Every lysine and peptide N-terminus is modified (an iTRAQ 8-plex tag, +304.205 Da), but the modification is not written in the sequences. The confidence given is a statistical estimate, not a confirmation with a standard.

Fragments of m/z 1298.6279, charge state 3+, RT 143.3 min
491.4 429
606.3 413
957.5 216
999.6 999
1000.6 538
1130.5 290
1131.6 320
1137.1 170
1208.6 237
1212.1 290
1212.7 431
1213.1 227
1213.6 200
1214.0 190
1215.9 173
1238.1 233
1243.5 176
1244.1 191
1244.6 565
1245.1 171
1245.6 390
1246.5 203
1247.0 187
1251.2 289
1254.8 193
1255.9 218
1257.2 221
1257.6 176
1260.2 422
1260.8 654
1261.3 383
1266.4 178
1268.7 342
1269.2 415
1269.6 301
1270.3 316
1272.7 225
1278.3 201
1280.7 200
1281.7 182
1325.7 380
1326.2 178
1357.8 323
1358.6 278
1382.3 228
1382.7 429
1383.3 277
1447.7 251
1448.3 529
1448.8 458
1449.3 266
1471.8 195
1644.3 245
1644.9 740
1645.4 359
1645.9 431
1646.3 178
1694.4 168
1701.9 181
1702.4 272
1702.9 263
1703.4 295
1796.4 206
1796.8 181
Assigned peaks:
491.4  b2
606.3  b3
957.5  b11(2+)
999.6  y8
1000.6  y8 13C
1130.5  y9
1212.7  b15(2+)
1244.6  y10
1260.2  b16-H2O(2+)
1269.2  b16(2+)
1325.7  b17(2+)
1357.8  y11
1358.6  y11 13C
1382.7  b18(2+)
1448.3  b19(2+)
1644.9  y24(2+)
1702.4  y25(2+)
1796.4  b25(2+)
Interpretation: ADN(deam)NFNKEQQN(deam)AFYEILNMPNLNEEQR [0.25]; alternatively ADN(deam)NFNKEQ(deam)QNAFYEILNMPNLNEEQR [0.15]; alternatively ADN(deam)NFNKEQQ(deam)NAFYEILNMPNLNEEQR [0.10]; alternatively ADN(deam)NFN(deam)KEQQNAFYEILNMPNLNEEQR [0.10]
The peaks do not settle the modification site.

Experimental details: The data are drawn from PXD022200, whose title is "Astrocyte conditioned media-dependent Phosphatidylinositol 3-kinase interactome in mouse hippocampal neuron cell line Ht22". The specimen is from Mus musculus. enzyme=trypsin. MS/MS on Orbitrap Fusion, fragmentation by CID. Low-resolution MS/MS; allow 0.5 m/z on fragment masses.